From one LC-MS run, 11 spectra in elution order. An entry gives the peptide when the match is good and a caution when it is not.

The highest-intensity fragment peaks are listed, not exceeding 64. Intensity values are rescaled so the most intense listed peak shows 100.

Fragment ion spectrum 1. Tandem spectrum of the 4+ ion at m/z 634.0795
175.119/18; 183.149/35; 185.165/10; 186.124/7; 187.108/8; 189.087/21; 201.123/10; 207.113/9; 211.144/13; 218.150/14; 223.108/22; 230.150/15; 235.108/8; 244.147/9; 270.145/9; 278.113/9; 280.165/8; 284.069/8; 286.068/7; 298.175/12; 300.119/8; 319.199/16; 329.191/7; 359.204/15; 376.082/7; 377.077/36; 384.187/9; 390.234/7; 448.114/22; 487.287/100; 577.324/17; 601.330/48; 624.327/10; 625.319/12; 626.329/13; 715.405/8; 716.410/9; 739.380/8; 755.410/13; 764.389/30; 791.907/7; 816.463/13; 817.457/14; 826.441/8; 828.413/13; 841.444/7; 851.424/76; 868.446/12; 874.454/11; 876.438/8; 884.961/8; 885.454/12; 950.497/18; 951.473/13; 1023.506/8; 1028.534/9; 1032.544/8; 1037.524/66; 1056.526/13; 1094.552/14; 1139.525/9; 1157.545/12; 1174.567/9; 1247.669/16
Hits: {"TSETKHDTSLK(cm)PISVSYNPATAK": "25%", "TSETK(cm)HDTSLKPISVSYNPATAK": "10%", "something else": "65%"}
Peak labels for the leading candidate:
- 183.15: int PI-CO
- 187.11: y4-NH3++
- 189.09: b2+
- 201.12: y2-NH3+
- 211.14: int PI
- 218.15: y2+
- 230.15: int TK
- 244.15: y5++
- 270.15: int PAT
- 278.11: int YN
- 280.17: int PIS-H2O
- 298.18: int PIS
- 300.12: b3-H2O+
- 319.20: y3+
- 384.19: int NPAT
- 390.23: y4+
- 487.29: y5+
- 601.33: y6+
- 624.33: y12++
- 739.38: y20+++
- 764.39: y7+
- 817.46: y15++
- 851.42: y8+
- 876.44: b16-H2O++
- 885.45: b16++
- 950.50: y9+
- 1037.52: y10+
- 1247.67: y12+

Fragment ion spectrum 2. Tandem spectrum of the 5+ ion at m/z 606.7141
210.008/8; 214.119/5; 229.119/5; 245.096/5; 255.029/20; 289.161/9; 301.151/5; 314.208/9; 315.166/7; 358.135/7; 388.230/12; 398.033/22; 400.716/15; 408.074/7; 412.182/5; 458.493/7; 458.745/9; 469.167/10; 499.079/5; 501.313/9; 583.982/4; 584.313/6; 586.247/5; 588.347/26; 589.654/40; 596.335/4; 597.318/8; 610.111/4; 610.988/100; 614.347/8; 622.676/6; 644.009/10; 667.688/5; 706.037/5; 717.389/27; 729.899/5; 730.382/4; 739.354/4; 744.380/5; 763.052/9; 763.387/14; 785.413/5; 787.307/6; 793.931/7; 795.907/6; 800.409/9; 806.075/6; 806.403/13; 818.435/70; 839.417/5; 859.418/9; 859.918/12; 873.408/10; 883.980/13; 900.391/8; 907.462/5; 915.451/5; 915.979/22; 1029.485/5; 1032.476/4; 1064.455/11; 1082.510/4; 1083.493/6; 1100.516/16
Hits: {"SLLSNVEGDNAVPMQH(cam)NNRPTQPLKGR": "20%", "SLLSNVEGDNAVPMQHNNRPTQPLK(cam)GR": "15%", "something else": "65%"}
Peak labels for the leading candidate:
- 301.15: int SNV
- 314.21: b3+
- 315.17: int LSN
- 358.14: int GDNA
- 596.34: b6-H2O+
- 597.32: b6-NH3+
- 610.99: y15+++
- 614.35: b6+
- 644.01: y16+++
- 667.69: y17+++
- 763.05: y20+++
- 763.39: y20+++ isotope
- 800.41: b8+
- 806.08: y21+++
- 806.40: y21+++ isotope
- 907.46: y15-NH3++
- 915.45: b9+
- 915.98: y15++
- 1029.49: b10+
- 1082.51: b11-H2O+
- 1083.49: b11-NH3+
- 1100.52: b11+

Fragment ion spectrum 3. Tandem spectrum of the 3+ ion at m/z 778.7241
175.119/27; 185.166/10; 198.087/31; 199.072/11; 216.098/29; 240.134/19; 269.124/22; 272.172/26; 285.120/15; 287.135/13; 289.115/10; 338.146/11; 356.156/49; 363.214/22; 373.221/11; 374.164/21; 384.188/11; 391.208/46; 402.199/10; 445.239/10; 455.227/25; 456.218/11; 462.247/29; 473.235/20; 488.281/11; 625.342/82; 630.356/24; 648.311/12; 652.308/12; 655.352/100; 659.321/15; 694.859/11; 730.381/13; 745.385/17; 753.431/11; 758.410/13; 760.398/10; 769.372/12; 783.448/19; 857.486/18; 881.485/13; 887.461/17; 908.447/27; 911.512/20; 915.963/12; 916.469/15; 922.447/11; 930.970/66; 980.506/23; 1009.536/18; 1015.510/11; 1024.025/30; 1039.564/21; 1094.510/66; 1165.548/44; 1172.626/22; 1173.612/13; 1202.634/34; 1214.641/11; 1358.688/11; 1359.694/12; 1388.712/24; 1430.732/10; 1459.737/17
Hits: no reliable match

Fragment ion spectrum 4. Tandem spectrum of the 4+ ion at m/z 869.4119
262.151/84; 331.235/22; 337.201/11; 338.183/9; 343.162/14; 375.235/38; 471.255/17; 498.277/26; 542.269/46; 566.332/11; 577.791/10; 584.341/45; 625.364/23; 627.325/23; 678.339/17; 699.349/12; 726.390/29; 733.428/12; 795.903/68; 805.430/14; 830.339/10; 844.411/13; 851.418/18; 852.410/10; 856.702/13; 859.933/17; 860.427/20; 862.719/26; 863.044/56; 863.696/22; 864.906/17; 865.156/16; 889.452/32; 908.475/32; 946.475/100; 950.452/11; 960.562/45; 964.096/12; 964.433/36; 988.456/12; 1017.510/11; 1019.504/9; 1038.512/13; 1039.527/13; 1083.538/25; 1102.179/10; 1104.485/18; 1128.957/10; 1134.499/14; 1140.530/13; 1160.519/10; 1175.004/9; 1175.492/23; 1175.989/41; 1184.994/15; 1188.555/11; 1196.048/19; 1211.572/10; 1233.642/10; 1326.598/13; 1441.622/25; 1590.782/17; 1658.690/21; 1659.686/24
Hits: no reliable match

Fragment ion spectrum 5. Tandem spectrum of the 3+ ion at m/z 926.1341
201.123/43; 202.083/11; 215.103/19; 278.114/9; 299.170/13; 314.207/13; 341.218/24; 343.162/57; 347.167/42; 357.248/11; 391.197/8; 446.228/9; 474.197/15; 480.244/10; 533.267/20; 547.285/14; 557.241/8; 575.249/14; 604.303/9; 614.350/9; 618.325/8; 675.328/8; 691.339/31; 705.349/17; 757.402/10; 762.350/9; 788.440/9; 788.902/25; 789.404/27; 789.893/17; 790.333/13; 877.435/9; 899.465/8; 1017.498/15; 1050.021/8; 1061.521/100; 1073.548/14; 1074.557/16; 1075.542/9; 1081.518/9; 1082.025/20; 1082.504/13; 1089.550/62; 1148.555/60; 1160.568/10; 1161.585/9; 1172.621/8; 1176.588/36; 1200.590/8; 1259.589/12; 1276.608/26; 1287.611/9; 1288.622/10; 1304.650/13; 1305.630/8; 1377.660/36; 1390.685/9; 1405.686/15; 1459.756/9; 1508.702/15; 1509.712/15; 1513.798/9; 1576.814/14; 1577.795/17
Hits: {"SLLSNVEGDN(deam)AVPM(ox)QHNNRPTQPLK": "30%", "SLLSNVEGDNAVPM(ox)QHNNRPTQPLK as its M+1 isotope": "10%", "SLLSNVEGDNAVPM(ox)QHNN(deam)RPTQPLK": "5%", "SLLSNVEGDNAVPM(ox)Q(deam)HNNRPTQPLK": "5%", "something else": "50%"}
Peak labels for the leading candidate:
- 201.12: b2+
- 314.21: b3+
- 357.25: y3+
- 614.35: b6+
- 788.90: y13++
- 789.40: y13++ isotope
- 1017.50: y18++
- 1050.02: y19-CH4SO++
- 1082.03: y19++
- 1200.59: b12+
- 1288.62: y23++
- 1576.81: y13+

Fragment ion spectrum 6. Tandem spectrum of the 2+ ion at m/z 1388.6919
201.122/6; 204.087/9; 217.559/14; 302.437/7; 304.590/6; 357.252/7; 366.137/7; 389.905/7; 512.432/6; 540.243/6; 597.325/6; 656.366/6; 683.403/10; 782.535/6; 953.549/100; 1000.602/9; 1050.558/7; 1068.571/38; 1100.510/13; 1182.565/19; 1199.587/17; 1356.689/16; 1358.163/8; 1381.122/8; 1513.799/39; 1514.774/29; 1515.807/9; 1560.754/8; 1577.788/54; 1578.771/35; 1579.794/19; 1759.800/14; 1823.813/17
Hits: {"SLLSNVEGDNAVPM(ox)QHN(deam)NRPTQPLK": "75%", "SLLSNVEGDNAVPMQH(ox)N(deam)NRPTQPLK": "10%", "SLLSNVEGDNAVP(ox)MQHN(deam)NRPTQPLK": "5%"}
Source protein: Carbonic anhydrase 1 (CA1, P00915)
Peak labels for the leading candidate:
- 201.12: b2+
- 357.25: y3+
- 597.33: b6-NH3+
- 683.40: y6+
- 953.55: y8+
- 1050.56: y9-H2O+
- 1068.57: y9+
- 1100.51: b11+
- 1182.57: b12-NH3+
- 1199.59: b12+
- 1356.69: precursor-CH4SO++
- 1560.75: y13-NH3+
- 1577.79: y13+
- 1823.81: b17+

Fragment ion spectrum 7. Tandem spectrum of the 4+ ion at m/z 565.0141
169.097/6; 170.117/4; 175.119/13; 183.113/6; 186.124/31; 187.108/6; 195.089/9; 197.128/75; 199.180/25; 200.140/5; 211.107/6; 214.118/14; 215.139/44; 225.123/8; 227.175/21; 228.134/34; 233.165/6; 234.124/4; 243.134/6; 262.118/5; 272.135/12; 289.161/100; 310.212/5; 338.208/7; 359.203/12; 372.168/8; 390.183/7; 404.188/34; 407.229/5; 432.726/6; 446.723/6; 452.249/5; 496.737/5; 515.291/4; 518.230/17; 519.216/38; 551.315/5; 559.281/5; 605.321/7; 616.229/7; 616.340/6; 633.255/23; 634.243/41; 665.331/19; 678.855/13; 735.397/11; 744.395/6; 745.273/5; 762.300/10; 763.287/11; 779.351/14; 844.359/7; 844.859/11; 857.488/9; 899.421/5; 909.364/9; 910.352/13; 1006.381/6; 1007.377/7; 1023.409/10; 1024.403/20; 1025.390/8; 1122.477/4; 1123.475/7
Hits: {"EIINVGHSFHVNFEDN(deam)DNR": "95%"}
Mods: deamidation on N16; Source protein: Carbonic anhydrase 1 (CA1, P00915)
Peak labels:
- 175.12: y1+
- 186.12: int NV-CO
- 195.09: int GH
- 199.18: int II-CO
- 200.14: int IN-CO
- 214.12: int NV
- 215.14: a2+
- 225.12: b2-H2O+
- 227.18: int II
- 228.13: int IN
- 234.12: int NF-CO
- 243.13: b2+
- 262.12: int NF
- 272.14: y2-NH3+
- 289.16: y2+
- 338.21: b3-H2O+
- 372.17: int HSF
- 404.19: y3+
- 452.25: b4-H2O+
- 519.22: y4+
- 551.32: b5-H2O+
- 559.28: b10-NH3++
- 616.23: y5-H2O+
- 634.24: y5+
- 665.33: b12-H2O++
- 745.27: y6-H2O+
- 763.29: y6+
- 844.86: y14++
- 910.35: y7+
- 1006.38: y8-H2O+
- 1007.38: y8-NH3+
- 1024.40: y8+
- 1123.48: y9+

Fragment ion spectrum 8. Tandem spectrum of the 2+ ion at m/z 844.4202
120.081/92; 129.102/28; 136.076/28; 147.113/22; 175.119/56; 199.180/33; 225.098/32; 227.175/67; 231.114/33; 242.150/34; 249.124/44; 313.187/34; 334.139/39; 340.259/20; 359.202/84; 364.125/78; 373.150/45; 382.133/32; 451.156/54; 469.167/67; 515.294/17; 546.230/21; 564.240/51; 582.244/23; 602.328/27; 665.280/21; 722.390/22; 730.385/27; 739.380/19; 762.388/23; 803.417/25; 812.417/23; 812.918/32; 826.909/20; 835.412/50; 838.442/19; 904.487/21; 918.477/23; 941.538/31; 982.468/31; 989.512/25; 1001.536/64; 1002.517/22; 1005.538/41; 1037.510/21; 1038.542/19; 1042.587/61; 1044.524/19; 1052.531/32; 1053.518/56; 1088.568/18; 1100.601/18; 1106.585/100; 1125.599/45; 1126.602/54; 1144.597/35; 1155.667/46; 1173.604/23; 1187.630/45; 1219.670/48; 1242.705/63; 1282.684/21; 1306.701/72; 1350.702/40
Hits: {"(ac)-DSHSLTTNIM(ox)EILR": "90%"}
Mods: acetylation on the N-terminus and oxidation on M10; Source protein: Fibrinogen alpha chain (FGA, P02671)
Peak labels:
- 175.12: y1+
- 364.13: b3-H2O+
- 382.13: b3+
- 451.16: b4-H2O+
- 469.17: b4+
- 564.24: b5-H2O+
- 582.24: b5+
- 665.28: b6-H2O+
- 722.39: y12++
- 812.42: precursor-CH4SO++
- 812.92: precursor-CH4SO++ isotope
- 835.41: precursor-H2O++
- 904.49: y7+
- 941.54: y8-CH4SO+
- 1005.54: y8+
- 1042.59: y9-CH4SO+
- 1088.57: y9-H2O+
- 1106.59: y9+
- 1155.67: y10-CH4SO+
- 1219.67: y10+
- 1242.71: y11-CH4SO+
- 1306.70: y11+

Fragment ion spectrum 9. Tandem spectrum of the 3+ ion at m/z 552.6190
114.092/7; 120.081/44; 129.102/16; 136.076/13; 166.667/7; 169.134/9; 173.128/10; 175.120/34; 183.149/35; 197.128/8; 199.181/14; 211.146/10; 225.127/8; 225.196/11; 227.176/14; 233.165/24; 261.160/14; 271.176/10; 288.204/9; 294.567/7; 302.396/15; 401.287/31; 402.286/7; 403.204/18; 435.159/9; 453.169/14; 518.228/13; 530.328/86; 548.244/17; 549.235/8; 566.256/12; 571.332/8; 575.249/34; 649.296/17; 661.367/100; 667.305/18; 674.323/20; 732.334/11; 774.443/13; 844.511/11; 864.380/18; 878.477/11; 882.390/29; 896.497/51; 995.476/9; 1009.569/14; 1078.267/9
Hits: {"(+26)-DSHSLTTNIMEILR": "80%", "something else": "20%"}
Peak labels:
- 175.12: y1+
- 199.18: int IL-CO
- 227.18: int IL
- 271.18: y2-NH3+
- 288.20: y2+
- 401.29: y3+
- 435.16: b4-H2O+
- 453.17: b4+
- 530.33: y4+
- 548.24: b5-H2O+
- 566.26: b5+
- 649.30: b6-H2O+
- 661.37: y5+
- 667.31: b6+
- 774.44: y6+
- 864.38: b8-H2O+
- 882.39: b8+
- 995.48: b9+

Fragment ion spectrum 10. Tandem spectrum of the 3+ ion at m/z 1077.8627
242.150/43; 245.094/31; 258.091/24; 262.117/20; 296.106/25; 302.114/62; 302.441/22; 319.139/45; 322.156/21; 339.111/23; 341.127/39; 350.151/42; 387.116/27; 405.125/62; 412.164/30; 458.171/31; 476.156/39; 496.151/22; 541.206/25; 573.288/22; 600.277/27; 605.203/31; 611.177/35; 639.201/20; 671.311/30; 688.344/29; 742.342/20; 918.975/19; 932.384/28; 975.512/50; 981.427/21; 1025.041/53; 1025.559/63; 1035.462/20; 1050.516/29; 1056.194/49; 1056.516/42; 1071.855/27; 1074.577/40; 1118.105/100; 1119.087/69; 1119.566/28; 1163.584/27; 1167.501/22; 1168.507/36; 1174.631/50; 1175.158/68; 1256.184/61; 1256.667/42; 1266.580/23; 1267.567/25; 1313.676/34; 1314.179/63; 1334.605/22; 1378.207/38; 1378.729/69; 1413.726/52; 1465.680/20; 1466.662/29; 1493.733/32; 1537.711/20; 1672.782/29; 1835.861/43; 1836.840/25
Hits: {"M(ox)PC(cam)AEDYLSVVLNQLC(cam)VLHEK(me3)TPVSDR": "30%", "something else": "70%"}
Peak labels:
- 245.09: b2+
- 341.13: b3-CH4SO+
- 387.12: b3-H2O+
- 405.13: b3+
- 412.16: b4-CH4SO+
- 458.17: int PC(cam)AE
- 476.16: b4+
- 541.21: b5-CH4SO+
- 573.29: y5+
- 605.20: b5+
- 932.38: b8-CH4SO+
- 1025.56: y17++
- 1071.86: precursor-H2O+++
- 1175.16: y20++
- 1256.67: y21++
- 1314.18: y22++
- 1378.73: y23++

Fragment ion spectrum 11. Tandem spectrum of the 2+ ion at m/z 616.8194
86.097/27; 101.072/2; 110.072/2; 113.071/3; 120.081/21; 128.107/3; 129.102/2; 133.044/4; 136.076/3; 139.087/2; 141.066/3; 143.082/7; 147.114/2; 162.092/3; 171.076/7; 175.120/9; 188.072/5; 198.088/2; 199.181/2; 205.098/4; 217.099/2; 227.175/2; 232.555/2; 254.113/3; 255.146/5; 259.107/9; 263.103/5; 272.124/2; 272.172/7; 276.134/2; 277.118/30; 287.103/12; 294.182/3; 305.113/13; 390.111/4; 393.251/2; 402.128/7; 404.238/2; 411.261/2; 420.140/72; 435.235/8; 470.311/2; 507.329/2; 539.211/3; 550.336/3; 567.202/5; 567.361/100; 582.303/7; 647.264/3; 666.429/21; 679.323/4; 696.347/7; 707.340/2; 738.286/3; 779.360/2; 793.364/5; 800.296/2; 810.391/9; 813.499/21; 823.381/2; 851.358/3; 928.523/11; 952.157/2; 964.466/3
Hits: {"(ac)-DFDFVPPVVR": "80%", "something else": "20%"}
Peak labels:
- 120.08: imm. F
- 175.12: y1+
- 263.10: int FD
- 277.12: a2+
- 287.10: b2-H2O+
- 294.18: int VPP
- 305.11: b2+
- 393.25: int VPPV
- 402.13: b3-H2O+
- 420.14: b3+
- 470.31: y4+
- 550.34: y5-NH3+
- 567.36: y5+
- 666.43: y6+
- 813.50: y7+
- 928.52: y8+

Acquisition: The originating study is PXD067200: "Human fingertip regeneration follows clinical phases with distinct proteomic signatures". The sample material stems from Homo sapiens. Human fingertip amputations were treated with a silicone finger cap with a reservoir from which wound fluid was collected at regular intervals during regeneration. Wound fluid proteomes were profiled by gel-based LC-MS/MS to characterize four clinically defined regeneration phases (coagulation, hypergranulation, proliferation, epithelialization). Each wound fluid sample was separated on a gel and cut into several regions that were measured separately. The sample: material: wound fluid; clinical group: fingertip amputation wound; treatment: silicone finger cap. Proteolytic enzyme: trypsin. The instrument used was Q Exactive HF.